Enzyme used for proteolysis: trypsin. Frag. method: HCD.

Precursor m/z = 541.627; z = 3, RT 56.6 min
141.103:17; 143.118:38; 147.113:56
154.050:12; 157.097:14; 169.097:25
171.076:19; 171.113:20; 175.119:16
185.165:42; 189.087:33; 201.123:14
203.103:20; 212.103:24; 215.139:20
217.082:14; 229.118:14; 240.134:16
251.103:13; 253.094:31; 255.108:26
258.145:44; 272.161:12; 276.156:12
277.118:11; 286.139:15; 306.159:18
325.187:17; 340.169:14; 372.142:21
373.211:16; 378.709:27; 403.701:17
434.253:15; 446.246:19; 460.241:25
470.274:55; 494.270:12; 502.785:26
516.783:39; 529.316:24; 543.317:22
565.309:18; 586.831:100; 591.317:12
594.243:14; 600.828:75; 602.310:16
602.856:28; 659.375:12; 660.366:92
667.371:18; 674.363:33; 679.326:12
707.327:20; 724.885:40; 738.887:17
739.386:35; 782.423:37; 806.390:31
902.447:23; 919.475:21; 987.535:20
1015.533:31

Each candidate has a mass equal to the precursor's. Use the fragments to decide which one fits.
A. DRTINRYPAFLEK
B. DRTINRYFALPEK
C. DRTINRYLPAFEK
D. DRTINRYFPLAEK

DRTINRYLPAFEK, labeled C. A count of matched b and y ions gives 7 for A, 8 for B, 11 for C and 7 for D.

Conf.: secure
What each peak is:
147.113	y1
255.108	b2-NH3
258.145	y2-H2O
276.156	y2
378.709	b6²⁺
460.241	b7²⁺
516.783	b8²⁺
565.309	b9²⁺
591.317	y5
600.828	b10²⁺
667.371	y11-H2O²⁺
674.363	b11²⁺
738.887	b12²⁺
739.386	b6-NH3
902.447	b7-NH3
919.475	b7
1015.533	b8-NH3